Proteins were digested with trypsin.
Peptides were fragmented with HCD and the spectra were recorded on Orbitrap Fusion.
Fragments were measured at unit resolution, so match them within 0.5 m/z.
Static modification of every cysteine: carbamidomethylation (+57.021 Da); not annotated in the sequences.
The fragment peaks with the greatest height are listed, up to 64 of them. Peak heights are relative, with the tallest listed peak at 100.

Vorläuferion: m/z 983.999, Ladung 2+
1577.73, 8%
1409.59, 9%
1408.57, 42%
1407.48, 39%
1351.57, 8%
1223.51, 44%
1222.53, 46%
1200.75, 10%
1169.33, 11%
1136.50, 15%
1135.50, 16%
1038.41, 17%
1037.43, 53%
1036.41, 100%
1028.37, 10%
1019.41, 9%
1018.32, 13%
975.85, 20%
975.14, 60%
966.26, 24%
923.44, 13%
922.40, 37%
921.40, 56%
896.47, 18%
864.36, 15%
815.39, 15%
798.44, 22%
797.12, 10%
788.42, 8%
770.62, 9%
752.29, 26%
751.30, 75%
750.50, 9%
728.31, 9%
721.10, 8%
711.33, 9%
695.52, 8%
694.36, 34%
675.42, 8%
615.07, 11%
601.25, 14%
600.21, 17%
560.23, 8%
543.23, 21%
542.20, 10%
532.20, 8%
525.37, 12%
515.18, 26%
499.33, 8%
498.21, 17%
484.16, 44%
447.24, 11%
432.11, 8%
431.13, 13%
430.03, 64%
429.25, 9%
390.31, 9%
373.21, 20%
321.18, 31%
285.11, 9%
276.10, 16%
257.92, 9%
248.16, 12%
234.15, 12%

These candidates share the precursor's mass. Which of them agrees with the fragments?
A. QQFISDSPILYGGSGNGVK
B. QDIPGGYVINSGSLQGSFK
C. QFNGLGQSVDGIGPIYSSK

Selected: C, QFNGLGQSVDGIGPIYSSK. Matched b and y ions stand at 1 for A, 0 for B and 17 for C.

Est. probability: 99%
Assignments:
234.15  y2
248.16  a2
276.10  b2
321.18  y3
429.25  b4-18
430.03  b4-17
431.13  b4-17 iso1
447.24  b4
484.16  y4
532.20  a5
542.20  b5-18
543.23  b5-17
560.23  b5
600.21  b6-17
694.36  y6
695.52  y6 iso1
728.31  b7-17
751.30  y7
752.29  y7 iso1
815.39  b8-17
864.36  y8
921.40  y9
922.40  y9 iso1
975.14  p-18^2
1028.37  b10-18
1036.41  y10
1037.43  y10 iso1
1135.50  y11
1222.53  y12
1223.51  y12 iso1
1407.48  y14
1408.57  y14 iso1
1577.73  y16